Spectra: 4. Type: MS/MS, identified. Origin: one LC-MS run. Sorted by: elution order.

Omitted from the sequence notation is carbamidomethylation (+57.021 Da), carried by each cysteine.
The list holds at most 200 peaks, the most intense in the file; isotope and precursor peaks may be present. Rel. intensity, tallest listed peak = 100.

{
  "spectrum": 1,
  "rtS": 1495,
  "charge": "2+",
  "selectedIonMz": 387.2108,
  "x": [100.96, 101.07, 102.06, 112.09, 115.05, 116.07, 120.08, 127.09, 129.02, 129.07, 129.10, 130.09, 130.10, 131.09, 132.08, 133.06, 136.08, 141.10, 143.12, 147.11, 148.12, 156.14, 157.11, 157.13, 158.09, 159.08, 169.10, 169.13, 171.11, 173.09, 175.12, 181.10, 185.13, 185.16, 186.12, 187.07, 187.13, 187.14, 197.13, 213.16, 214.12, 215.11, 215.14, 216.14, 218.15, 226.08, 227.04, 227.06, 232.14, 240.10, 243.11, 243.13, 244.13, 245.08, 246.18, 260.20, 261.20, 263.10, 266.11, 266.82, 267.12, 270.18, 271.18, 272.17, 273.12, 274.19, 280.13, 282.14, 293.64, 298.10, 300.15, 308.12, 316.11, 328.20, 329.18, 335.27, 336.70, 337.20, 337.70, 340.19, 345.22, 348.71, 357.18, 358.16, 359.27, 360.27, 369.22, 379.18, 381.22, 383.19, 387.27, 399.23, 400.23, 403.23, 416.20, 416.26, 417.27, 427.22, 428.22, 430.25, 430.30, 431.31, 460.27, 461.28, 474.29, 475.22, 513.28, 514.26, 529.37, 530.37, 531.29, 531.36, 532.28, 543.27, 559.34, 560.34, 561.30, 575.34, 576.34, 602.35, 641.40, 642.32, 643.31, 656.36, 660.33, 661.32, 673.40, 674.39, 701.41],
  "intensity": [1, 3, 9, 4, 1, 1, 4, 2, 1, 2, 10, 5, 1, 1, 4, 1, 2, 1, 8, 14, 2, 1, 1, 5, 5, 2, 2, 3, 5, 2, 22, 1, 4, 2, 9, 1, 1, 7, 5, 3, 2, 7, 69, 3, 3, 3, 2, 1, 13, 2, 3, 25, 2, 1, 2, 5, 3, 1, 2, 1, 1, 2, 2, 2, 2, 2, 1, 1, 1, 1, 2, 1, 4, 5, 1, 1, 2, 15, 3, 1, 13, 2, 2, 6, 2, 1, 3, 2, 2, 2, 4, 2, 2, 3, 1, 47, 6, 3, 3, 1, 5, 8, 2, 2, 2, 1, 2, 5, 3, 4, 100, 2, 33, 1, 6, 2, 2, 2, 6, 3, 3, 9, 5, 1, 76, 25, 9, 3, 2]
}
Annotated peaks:
mz,ion
175.12,y1
232.14,y2
345.22,y3
416.26,y4
531.29,y5
660.33,y6
243.13,b2
358.16,b3
157.11,y1-H2O
158.09,y1-NH3
215.11,y2-NH3
328.20,y3-NH3
513.28,y5-H2O
514.26,y5-NH3
642.32,y6-H2O
643.31,y6-NH3
215.14,a2
143.12,IG-CO internal
157.13,AI-CO internal
159.08,DA-CO internal
171.11,IG internal
185.13,AI internal
187.07,DA internal
227.06,ED-H2O internal
245.08,ED internal
298.10,EDA-H2O internal
300.15,DAI internal
316.11,EDA internal
357.18,DAIG internal
102.06,imm(E)
112.09,imm(R-NH3)
216.14,a2 M+1
244.13,b2 M+1
417.27,y4 M+1
Best hit: IEDAIGR
Reliability: 99%
Close rivals: nothing close
Backbone bonds with an ion: 6 of 6

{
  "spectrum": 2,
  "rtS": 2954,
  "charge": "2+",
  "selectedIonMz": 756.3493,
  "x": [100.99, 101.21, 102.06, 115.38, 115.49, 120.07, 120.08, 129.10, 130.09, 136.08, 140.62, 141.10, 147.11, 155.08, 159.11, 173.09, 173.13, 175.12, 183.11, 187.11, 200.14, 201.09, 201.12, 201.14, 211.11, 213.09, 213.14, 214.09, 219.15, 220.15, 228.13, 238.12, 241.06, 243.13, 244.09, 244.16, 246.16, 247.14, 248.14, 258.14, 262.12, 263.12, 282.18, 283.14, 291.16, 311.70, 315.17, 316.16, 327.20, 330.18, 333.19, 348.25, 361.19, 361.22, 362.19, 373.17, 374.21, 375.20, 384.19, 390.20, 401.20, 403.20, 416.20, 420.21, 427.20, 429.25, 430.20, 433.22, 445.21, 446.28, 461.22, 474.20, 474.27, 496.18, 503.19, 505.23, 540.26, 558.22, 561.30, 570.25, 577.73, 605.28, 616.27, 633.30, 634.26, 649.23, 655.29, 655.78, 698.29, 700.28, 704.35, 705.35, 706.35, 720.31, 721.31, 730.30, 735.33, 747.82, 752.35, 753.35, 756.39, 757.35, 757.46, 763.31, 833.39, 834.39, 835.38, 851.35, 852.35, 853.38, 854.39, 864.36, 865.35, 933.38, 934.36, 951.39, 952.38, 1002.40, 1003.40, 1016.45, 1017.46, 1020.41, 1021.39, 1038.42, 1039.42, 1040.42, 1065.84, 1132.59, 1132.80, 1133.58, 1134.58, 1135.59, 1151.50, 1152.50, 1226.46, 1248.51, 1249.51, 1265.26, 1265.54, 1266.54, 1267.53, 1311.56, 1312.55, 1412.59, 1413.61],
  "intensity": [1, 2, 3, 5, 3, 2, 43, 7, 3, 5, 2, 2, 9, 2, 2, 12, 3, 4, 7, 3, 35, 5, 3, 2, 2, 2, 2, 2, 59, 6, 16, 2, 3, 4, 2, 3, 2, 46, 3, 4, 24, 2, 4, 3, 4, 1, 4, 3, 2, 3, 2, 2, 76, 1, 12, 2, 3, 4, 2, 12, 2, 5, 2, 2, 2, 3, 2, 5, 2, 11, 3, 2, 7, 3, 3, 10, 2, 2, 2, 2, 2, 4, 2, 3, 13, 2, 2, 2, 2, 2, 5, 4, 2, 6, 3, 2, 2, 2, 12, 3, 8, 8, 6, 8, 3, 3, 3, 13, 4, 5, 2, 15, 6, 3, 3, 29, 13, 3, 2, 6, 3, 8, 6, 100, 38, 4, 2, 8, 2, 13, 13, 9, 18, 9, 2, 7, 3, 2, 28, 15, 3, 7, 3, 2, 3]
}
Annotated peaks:
mz,ion
147.11,y1
390.20,y3
505.23,y4
634.26,y5
763.31,y6
864.36,y7
951.39,y8
1038.42,y9
1151.50,y10
1265.54,y11
247.14,b2
361.19,b3
474.27,b4
561.30,b5
129.10,y1-H2O
130.09,y1-NH3
258.14,y2-H2O
373.17,y3-NH3
933.38,y8-H2O
934.36,y8-NH3
1020.41,y9-H2O
1021.39,y9-NH3
1248.51,y11-NH3
698.29,y12-NH3²⁺
219.15,a2
333.19,a3
446.28,a4
173.13,IS-CO internal
183.11,IS-H2O internal
200.14,NI-CO internal
201.12,IS internal
228.13,NI internal
244.09,NE internal
262.12,FN internal
315.17,NIS internal
375.20,FNI internal
102.06,imm(E)
120.08,imm(F)
201.14,NI-CO internal M+1
220.15,a2 M+1
263.12,FN internal M+1
362.19,b3 M+1
865.35,y7 M+1
952.38,y8 M+1
1039.42,y9 M+1
1040.42,y9 M+2
1152.50,y10 M+1
1249.51,y11-NH3 M+1
1266.54,y11 M+1
Best hit: VFNISSTEEDNEK
Reliability: 99%
Close rivals: nothing close
Backbone bonds with an ion: 10 of 12
Protein match: ABC transporter domain-containing protein (AXG93_673s1320, A0A176WKS9)
Residues: 113-125

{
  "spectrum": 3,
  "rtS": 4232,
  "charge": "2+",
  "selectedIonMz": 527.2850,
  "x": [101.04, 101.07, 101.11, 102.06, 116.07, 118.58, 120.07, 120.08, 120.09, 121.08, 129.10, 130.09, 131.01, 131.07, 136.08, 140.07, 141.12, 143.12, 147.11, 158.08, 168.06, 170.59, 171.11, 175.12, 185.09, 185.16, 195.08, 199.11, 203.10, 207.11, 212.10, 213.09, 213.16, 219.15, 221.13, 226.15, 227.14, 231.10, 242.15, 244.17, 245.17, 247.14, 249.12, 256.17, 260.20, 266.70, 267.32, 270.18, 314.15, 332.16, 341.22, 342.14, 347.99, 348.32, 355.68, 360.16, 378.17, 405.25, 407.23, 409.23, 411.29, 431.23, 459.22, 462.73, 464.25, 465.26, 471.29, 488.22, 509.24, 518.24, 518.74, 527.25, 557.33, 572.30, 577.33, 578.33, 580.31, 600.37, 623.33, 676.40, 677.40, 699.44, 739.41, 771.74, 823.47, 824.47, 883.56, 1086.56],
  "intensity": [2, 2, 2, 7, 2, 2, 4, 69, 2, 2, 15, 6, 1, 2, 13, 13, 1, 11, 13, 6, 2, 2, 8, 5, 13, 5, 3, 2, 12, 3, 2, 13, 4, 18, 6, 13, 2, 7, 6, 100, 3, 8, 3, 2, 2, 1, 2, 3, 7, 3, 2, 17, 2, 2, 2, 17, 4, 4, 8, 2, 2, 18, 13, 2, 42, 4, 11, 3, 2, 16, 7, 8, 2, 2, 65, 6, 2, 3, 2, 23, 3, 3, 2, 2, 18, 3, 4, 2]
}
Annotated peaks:
mz,ion
147.11,y1
244.17,y2
407.23,y3
464.25,y4
577.33,y5
676.40,y6
823.47,y7
231.10,b2
378.17,b3
129.10,y1-H2O
130.09,y1-NH3
226.15,y2-H2O
227.14,y2-NH3
213.09,b2-H2O
360.16,b3-H2O
459.22,b4-H2O
102.06,a1
203.10,a2
143.12,LG-CO internal
171.11,LG internal
185.16,VL-CO internal
213.16,VL internal
219.15,FV-CO internal
221.13,TF-CO internal
247.14,FV internal
249.12,TF internal
270.18,VLG internal
431.23,LGYP internal
101.11,imm(K)
120.08,imm(F)
136.08,imm(Y)
121.08,imm(F) M+1
245.17,y2 M+1
465.26,y4 M+1
578.33,y5 M+1
677.40,y6 M+1
824.47,y7 M+1
Best hit: ETFVLGYPK
Reliability: 99%
Close rivals: nothing close
Backbone bonds with an ion: 7 of 8
Protein match: Conserved oligomeric Golgi complex subunit 5 (AXG93_2145s1930, A0A176VZR9)
Residues: 420-428

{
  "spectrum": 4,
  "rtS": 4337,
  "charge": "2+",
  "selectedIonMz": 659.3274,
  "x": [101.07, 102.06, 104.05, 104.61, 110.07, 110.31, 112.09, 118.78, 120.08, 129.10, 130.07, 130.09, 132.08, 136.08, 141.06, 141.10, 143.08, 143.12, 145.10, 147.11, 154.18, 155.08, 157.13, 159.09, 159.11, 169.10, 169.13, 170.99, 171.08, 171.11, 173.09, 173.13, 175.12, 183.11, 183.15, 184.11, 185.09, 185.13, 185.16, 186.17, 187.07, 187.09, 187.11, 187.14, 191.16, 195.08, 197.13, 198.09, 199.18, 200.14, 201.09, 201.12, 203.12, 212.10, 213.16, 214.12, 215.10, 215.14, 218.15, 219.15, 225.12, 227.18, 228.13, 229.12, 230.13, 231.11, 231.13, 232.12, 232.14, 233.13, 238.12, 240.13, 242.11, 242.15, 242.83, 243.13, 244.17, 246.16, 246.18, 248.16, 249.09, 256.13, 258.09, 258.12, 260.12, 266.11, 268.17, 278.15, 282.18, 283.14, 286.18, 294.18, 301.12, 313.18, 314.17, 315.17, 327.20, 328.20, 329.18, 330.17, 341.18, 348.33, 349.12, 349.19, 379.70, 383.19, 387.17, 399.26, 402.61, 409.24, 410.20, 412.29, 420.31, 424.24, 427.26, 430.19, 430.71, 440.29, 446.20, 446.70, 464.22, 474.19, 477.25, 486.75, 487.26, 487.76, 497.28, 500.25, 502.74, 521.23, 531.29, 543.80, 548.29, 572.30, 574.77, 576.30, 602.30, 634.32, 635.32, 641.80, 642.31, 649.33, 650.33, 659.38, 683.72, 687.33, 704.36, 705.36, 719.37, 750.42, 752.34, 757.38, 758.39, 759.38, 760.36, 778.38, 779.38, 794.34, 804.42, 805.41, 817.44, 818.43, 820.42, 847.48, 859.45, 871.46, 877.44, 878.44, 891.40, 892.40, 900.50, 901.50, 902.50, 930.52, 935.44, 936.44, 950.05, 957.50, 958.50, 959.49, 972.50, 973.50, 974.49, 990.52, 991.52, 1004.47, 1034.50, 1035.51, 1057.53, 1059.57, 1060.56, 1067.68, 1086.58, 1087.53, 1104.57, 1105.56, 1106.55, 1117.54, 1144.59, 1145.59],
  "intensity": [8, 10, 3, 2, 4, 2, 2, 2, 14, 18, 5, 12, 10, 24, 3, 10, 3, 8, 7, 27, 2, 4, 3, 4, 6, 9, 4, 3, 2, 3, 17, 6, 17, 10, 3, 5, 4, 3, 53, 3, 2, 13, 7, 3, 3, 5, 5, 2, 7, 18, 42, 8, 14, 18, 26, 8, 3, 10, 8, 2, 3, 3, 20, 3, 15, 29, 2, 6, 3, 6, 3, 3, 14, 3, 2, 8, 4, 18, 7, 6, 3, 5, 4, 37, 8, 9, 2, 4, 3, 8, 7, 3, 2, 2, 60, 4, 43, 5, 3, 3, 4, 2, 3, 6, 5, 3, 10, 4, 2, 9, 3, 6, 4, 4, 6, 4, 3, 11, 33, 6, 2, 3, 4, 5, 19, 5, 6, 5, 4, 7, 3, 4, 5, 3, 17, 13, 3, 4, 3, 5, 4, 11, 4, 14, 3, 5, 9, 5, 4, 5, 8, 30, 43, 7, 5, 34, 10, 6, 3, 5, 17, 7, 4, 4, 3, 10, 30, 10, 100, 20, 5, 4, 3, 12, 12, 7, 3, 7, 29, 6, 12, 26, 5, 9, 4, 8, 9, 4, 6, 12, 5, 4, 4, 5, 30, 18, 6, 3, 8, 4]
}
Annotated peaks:
mz,ion
175.12,y1
521.23,y5
634.32,y6
794.34,y7
891.40,y8
446.20,y8²⁺
1004.47,y9
502.74,y9²⁺
201.09,b2
314.17,b3
427.26,b4
409.24,b4-H2O
173.09,a2
286.18,a3
399.26,a4
102.06,imm(E)
112.09,imm(R-NH3)
315.17,b3 M+1
446.70,y8²⁺ M+1
635.32,y6 M+1
892.40,y8 M+1
Best hit: AELLPCLGSSDR
Reliability: 99%
Close rivals: nothing close
Backbone bonds with an ion: 7 of 11

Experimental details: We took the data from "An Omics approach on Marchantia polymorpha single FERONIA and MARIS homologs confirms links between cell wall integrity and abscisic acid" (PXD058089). Sample origin: Marchantia polymorpha. The study compares Marchantia polymorpha knock-down mutants of the FERONIA homolog (Mpfer-1) and the MARIS homolog (Mpmri-1) with wild-type Tak-1 and Tak-2 by transcriptomics and proteomics. It asks how these cell wall integrity components regulate defense and abscisic acid responses. Thalli with rhizoids ground, urea/DTT extraction, chloroform-methanol precipitation, trypsin digest; pooled library SCX StageTip fractionation; EASY-nLC 1200 C18 nanoLC, Q Exactive Plus, data-dependent Top15 HCD. Experimental condition: run type: fraction series; material: thallus with rhizoids; pooled conditions: Tak-1, Tak-2, Mpfer-1, Mpmri-1; extract: strong cation exchange fractionation; fraction: SCX fraction 5. Cleaved with trypsin. MS2 spectra: HCD, acquired on Q Exactive Plus.